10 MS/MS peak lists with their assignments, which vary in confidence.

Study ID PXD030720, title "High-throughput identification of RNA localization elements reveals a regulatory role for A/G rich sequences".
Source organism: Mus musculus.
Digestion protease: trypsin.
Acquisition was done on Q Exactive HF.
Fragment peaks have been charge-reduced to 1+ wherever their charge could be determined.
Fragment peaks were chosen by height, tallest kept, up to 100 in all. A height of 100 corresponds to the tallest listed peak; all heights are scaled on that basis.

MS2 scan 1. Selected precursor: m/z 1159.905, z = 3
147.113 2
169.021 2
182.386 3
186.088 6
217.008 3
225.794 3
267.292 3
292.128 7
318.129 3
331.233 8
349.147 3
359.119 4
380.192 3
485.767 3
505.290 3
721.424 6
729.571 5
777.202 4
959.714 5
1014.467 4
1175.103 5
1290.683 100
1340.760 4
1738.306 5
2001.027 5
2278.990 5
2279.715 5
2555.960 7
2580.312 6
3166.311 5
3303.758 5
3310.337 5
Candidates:
* GQYQALSQDPNSLSNLDQDLPNNMIYQVAIK (60%)
Explained peaks:
y11: 1290.683
y3: 331.233
int QY: 292.128
b2: 186.088
y6: 721.424
int DQD: 359.119
b3: 349.147
y1: 147.113

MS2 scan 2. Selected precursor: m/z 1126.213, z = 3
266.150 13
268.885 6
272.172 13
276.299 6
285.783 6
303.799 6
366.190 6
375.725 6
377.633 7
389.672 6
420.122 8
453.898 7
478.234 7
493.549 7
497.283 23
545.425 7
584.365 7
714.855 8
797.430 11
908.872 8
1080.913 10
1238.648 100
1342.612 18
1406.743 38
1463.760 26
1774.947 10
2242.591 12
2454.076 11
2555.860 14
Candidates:
* ETPPAPTSGTTSGSAPASGATSGPAPTSGVGSGVGPAPR (60%)
Explained peaks:
y14: 1238.648
y16: 1406.743
y17: 1463.760
y5: 497.283
b15: 1342.612
int PPA: 266.150
y2: 272.172
y9: 797.430
b5-H2O: 478.234

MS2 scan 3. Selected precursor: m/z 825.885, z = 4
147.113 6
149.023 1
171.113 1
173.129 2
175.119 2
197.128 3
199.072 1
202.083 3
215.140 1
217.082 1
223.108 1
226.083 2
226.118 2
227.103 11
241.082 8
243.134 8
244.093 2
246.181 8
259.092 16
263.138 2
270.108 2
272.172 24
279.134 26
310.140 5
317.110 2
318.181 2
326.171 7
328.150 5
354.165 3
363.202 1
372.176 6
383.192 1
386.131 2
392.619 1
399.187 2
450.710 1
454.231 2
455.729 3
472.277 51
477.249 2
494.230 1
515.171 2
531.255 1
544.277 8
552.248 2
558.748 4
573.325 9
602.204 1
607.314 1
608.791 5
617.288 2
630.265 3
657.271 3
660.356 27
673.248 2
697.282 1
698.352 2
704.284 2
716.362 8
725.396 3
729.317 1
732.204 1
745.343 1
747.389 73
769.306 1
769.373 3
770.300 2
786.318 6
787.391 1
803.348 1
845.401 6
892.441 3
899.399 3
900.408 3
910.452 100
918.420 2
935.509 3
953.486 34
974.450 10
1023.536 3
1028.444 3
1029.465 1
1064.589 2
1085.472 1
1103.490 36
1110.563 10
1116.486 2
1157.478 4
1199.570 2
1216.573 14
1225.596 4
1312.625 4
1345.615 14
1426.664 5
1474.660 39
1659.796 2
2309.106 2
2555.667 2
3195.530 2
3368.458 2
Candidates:
* IGFPETAEEELEEIASENSDSIYSSTPEVK (99%)
Explained peaks:
y8: 910.452
y7: 747.389
y4: 472.277
b13: 1474.660
b10: 1103.490
y6: 660.356
int EE: 259.092
b11: 1216.573
b12: 1345.615
int PE: 227.103
y10: 1110.563
b9: 974.450
y5: 573.325
b7: 716.362
b5: 544.277
int EE-H2O: 241.082
int EL: 243.134
y2: 246.181
int PEV: 326.171
b8: 845.401
int EEL: 372.176
y1: 147.113
int PET-H2O: 310.140
y13: 1426.664
int PET: 328.150
y12: 1312.625
y11: 1225.596
int PETAEE: 657.271
y8^2: 455.729
y8-H2O: 892.441
int EEL-H2O: 354.165
y9: 1023.536
int NS: 202.083
b7-H2O: 698.352
int PETA: 399.187
b3: 318.181
int EN: 244.093
int NSD: 317.110
int EN-H2O: 226.083
b2: 171.113
b10-H2O: 1085.472
int EL-CO: 215.140
int SE: 217.082
int SE-H2O: 199.072

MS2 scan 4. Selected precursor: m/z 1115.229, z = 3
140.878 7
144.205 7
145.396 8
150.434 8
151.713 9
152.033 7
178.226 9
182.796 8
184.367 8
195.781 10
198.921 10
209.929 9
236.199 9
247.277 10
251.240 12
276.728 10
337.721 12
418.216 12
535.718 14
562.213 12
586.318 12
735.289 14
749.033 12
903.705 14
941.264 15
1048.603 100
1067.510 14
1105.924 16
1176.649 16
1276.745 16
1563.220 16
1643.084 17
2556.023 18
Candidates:
* LVQTYSVFPNQDEM[+15.9949]SDVVVQPYNSLLTLK (60%)
Explained peaks:
y9: 1048.603
y10: 1176.649
y6^2: 337.721

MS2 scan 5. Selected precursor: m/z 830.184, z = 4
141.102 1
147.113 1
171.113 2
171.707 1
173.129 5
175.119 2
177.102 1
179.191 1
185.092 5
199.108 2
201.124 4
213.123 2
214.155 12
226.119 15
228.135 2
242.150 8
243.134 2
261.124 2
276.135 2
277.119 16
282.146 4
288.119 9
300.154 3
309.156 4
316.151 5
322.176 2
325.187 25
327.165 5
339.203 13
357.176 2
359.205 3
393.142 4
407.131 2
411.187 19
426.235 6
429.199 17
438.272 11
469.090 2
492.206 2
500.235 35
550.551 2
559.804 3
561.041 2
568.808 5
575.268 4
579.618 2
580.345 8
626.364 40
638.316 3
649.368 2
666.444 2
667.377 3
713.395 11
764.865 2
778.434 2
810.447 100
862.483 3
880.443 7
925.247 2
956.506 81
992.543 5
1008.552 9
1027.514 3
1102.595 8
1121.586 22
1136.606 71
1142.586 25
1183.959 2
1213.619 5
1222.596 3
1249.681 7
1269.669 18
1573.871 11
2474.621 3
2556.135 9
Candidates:
* QIPLQSPDLEFGSGFQPQVLPTQPSPVAPSR (90%)
Explained peaks:
y8: 810.447
y11: 1136.606
y6: 626.364
int PQV: 325.187
b10: 1121.586
int EF: 277.119
int QP: 226.119
b3: 339.203
a2: 214.155
y7: 713.395
y15: 1573.871
int PQVL: 438.272
b2: 242.150
b5: 580.345
y12: 1249.681
int PLQS: 426.235
int SP: 185.092
y11^2: 568.808
int PTQ: 327.165
b9: 992.543
int PTQ-H2O: 309.156
int PSP: 282.146
y11-H2O^2: 559.804
b6: 667.377
y3: 359.205
int PLQSPD: 638.316
int FQ: 276.135
int LE: 243.134
b6-H2O: 649.368
y15-H2O^2: 778.434
int PT: 199.108
int VA: 171.113
y1: 175.119
b3-NH3: 322.176
int QV: 228.135

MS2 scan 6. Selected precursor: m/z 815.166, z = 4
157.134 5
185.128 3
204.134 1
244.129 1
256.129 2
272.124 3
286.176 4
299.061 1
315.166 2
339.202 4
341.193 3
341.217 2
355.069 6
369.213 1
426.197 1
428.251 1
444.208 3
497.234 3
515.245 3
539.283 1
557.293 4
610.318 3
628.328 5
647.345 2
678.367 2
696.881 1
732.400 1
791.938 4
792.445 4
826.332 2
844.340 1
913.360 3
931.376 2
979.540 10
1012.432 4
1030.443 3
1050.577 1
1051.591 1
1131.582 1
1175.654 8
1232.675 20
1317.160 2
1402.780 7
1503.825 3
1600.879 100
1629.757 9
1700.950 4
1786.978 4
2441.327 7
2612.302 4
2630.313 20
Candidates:
* AITAAEAPGAGSGSGGSESVPTGIGPVSTLHSLHGK (90%)
Explained peaks:
y16: 1600.879
y29: 2630.313
y12: 1232.675
y9: 979.540
y11: 1175.654
y14: 1402.780
a2: 157.134
b7: 628.328
y16-H2O^2 M+1: 792.445
y18: 1786.978
y29-H2O: 2612.302
b6: 557.293
b4-H2O: 339.202
y16-H2O^2: 791.938
b3: 286.176
b2: 185.128
y15: 1503.825
int AAE: 272.124
b7-H2O: 610.318
y3: 341.193
y6: 678.367
int PTG: 256.129
b6-H2O: 539.283
y2: 204.134
int TAA: 244.129
b5: 428.251
int PTGI: 369.213

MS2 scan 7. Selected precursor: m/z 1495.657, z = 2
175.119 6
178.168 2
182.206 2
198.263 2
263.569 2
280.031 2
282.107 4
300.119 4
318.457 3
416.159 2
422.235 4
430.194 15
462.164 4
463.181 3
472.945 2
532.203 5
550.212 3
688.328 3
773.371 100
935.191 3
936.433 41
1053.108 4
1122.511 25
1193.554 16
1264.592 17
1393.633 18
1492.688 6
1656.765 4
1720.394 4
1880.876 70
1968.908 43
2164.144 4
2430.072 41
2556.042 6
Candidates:
* DVSGAMPDSYSPQYVEAAWYPWWER (90%)
Explained peaks:
y5: 773.371
y14: 1880.876
y19: 2430.072
y6: 936.433
y7: 1122.511
y10: 1393.633
y9: 1264.592
y8: 1193.554
b5: 430.194
y1: 175.119
y11: 1492.688
int PDS: 300.119
int PDS-H2O: 282.107
int PDSY: 463.181
int PDSYS: 550.212
int PQYVEA: 688.328

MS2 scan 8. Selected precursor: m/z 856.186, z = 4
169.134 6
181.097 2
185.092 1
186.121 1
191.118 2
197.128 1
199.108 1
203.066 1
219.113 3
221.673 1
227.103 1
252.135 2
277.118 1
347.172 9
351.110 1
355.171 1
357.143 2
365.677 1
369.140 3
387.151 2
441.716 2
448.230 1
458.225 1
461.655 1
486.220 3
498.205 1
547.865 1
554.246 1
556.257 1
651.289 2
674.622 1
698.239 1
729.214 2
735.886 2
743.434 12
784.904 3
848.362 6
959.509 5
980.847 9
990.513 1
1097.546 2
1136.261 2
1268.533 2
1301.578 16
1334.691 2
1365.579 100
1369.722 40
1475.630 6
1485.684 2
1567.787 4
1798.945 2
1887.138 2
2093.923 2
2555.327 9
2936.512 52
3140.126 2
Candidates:
* SDSPVPTAPTSSGPKPSTTSVAPELATDPELEKK (60%)
Explained peaks:
y29: 2936.512
y12: 1369.722
y6: 743.434
y8: 959.509
b4-H2O: 369.140
b5: 486.220
b4: 387.151
b2: 203.066
a5: 458.225

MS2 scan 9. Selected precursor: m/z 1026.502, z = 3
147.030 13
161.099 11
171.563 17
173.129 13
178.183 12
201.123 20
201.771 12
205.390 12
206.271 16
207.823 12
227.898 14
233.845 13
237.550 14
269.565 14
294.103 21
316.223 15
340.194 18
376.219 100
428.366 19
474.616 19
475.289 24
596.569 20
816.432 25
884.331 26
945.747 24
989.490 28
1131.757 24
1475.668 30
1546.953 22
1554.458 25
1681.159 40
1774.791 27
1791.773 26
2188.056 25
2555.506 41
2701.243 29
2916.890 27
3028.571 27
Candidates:
* TVPSPPISPQALVEGENDEQSSPDQVSAAK (60%)
Explained peaks:
y4: 376.219
y14: 1475.668
y10: 989.490
y5: 475.289
b2: 201.123
a2: 173.129

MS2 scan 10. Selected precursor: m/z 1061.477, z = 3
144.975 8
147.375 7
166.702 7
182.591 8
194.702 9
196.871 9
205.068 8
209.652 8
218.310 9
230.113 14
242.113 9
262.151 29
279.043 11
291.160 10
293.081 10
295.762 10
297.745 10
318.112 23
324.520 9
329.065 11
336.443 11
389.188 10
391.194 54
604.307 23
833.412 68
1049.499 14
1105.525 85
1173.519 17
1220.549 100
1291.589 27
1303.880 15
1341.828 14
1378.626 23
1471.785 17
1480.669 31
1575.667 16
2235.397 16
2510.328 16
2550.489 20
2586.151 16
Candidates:
* MADVGTSAGISEADGAAAQTSADGSQTQNVESR (90%)
Explained peaks:
y11: 1220.549
y10: 1105.525
y7: 833.412
y3: 391.194
y2: 262.151
y12: 1291.589
y5: 604.307
y13: 1378.626
b3: 318.112
int QT: 230.113